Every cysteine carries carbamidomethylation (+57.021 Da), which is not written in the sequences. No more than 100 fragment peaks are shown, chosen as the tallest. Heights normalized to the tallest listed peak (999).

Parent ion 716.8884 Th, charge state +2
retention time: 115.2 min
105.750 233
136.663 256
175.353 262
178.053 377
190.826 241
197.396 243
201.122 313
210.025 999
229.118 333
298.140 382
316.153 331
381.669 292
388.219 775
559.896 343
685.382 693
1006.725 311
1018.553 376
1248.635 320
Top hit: EVSVSFVPSLPSGK
How sure: very likely
Modified residues: none
Mass error: +0.9 ppm
Intensity explained: 45%
Order taken from the database: E1-V2, S5-V7, P8-L10, P11-K14
What each peak is: a2 201.122 | b2 229.118 | b3-H2O 298.140 | b3 316.153 | y4 388.219 | y7 685.382 | y10 1018.553

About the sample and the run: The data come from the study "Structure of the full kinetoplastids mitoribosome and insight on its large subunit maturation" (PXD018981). The study's record names Leishmania tarentolae and Trypanosoma cruzi cruzi. Digestion protease: trypsin. Instrument: Q Exactive.